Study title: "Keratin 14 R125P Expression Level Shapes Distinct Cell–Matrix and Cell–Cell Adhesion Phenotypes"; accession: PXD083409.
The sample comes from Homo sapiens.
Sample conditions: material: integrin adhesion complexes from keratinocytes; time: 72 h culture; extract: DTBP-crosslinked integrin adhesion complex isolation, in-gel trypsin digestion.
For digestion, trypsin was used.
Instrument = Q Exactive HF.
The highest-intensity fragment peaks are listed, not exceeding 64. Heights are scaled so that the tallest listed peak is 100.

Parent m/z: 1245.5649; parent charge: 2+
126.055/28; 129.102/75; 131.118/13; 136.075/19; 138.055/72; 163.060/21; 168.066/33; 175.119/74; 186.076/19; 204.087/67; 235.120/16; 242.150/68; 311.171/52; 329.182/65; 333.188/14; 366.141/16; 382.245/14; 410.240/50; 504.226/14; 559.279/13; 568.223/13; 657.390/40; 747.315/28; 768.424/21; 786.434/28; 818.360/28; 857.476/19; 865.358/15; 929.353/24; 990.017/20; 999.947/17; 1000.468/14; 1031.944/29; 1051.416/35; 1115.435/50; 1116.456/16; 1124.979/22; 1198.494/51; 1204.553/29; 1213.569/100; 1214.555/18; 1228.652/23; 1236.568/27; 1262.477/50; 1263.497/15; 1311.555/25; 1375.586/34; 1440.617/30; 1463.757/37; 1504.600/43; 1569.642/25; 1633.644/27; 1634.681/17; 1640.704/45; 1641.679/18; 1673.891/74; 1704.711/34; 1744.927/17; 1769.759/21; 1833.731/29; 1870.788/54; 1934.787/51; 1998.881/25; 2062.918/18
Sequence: IQSVKTEAEELFGETMEM[Oxidation]MDR 50% or IQSVKTEAEELFGETMEMM[Oxidation]DR 45%
Localization is not certain.
Taxon: Homo sapiens
Assigned peaks (first sequence):
parent-64^2+ 1213.569
y1 175.119
b2 242.150
b3 329.182
y16-64 1870.788
b3-18 311.171
y10-64 1198.494
y16 1934.787
b4-18 410.240
y9 1115.435
y10 1262.477
y12 1504.600
b6 657.390
y9-64 1051.416
y11 1375.586
y14 1704.711
y12-64 1440.617
y15 1833.731
y17^2+ 1031.944
b7 786.434
parent-18^2+ 1236.568
y13 1633.644
y17-64 1998.881
y7 929.353
b11 1228.652
y19^2+ 1124.979
b7-18 768.424
b8 857.476
y17-64^2+ 999.947
y7-64 865.358
y4-64 504.226
y4 568.223